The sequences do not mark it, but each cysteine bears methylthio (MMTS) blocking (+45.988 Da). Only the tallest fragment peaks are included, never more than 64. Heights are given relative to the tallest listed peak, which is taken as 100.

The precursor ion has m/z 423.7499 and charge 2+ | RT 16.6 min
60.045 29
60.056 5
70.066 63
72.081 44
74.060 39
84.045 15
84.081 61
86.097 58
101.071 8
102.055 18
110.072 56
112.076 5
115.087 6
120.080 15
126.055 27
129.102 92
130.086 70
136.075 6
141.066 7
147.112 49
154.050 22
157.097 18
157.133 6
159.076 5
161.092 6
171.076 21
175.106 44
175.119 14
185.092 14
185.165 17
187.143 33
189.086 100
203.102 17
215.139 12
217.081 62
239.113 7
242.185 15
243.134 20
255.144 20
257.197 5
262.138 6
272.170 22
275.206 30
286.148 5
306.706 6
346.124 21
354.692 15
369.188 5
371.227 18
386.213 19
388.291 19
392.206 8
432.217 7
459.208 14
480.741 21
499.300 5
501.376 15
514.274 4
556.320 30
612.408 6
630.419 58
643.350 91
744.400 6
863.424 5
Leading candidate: SEELIKK (very likely, 85%)
Mods: none
Elemental formula: C37H67N9O13
Theoretical neutral mass: 845.4858 Da
Matched intensity: 48%
Backbone bonds with an ion: 5 of 6
Residues the ladder does not order: S1-E2
Peak identities:
y1 147.112
y2 275.206
y3 388.291
y4 501.376
y5 630.419
b2 217.081
b3 346.124
b4 459.208
y1-18 129.102
y1-17 130.086
y2-18 257.197
y5-18 612.408
y5-18^2+ 306.706
y6-18^2+ 371.227
a1 60.045
a2 189.086
imm. E-18 84.045
imm. K-17 84.081
imm. L/I 86.097
imm. E 102.055

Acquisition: The sample under study is from Homo sapiens. Recorded for this sample: strain: HEK293T; material: cells (anti-FLAG immunoprecipitate); time: 48 h after transfection; extract: glycine eluate, trypsin digest. Cleavage enzyme: trypsin. How were the spectra acquired? On Q Exactive, using HCD.